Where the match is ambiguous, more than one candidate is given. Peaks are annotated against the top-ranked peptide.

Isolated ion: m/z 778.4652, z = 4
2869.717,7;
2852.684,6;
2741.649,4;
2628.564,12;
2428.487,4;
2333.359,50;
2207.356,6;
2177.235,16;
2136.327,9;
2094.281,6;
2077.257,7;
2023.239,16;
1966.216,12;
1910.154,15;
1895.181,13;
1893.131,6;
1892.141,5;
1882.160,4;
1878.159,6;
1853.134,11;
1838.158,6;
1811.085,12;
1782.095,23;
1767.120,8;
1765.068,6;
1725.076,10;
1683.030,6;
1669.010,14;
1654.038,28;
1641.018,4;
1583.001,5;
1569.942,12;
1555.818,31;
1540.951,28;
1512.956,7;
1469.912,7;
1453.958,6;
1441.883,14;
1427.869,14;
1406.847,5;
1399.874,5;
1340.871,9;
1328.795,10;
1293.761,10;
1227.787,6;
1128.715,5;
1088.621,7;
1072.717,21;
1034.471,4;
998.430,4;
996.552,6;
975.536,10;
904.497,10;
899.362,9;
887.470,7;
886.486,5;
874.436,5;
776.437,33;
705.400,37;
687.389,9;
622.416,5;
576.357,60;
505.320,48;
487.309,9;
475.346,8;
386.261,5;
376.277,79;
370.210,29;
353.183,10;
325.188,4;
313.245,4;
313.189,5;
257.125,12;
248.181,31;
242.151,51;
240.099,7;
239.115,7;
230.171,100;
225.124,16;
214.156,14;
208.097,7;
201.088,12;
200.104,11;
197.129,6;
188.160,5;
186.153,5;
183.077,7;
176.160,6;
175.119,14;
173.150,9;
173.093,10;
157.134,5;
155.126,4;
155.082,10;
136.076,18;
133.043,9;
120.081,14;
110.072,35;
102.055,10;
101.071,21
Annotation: 101.071 [immonium Q] | 102.055 [immonium E] | 214.156 [a2] | 225.124 [b2-NH3] | 230.171 [whole tag] | 242.151 [b2] | 313.189 [internal QIA] | 353.183 [b3-NH3] | 370.210 [b3] | 376.277 [y1] | 487.309 [y2-H2O] | 505.320 [y2] | 576.357 [y3] | 687.389 [y4-H2O] | 705.400 [y4] | 776.437 [y5] | 886.486 [y6-H2O] | 887.470 [y6-NH3] | 904.497 [y6] | 975.536 [y7] | 1088.621 [y8] | 1683.030 [b11] | 1811.085 [b12] | 1882.160 [a13] | 1892.141 [b13-H2O] | 1893.131 [b13-NH3] | 1910.154 [b13] | 2023.239 [b14] | 2136.327 [b15] | 2207.356 [b16] | 2428.487 [y16] | 2628.564 [y18] | 2741.649 [y19] | 2852.684 [y20-NH3] | 2869.717 [y20]
Likeliest peptide: IQQIAEGEK[TMT6plex]VK[TMT6plex]QVLLAQAEAEK[TMT6plex]
Posterior probability: 99%
Other contenders: nothing close
Mods: a TMT 6/10/11-plex tag on K9, a TMT 6/10/11-plex tag on K11 and a TMT 6/10/11-plex tag on K22
Precursor mass error: -0.1 ppm
Matched intensity: 49%
Bond coverage: 15 of 21
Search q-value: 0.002
Source protein: Flotillin-2 (FLOT2, Q14254)
Organism: Homo sapiens

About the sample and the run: Species: Homo sapiens. The sample: strain: iPSC line with NKX2-1 GFP and SFTPC tdTomato reporters; material: iPSC-derived alveolar epithelial type 2 cells; genotype: doxycycline-inducible KRAS G12D in AAVS1; extract: whole proteome; tmt mix: doxycycline vs vehicle. The sample was digested using trypsin. MS/MS acquired on Q Exactive HF-X. Note that fragments of known charge are reported as if singly charged.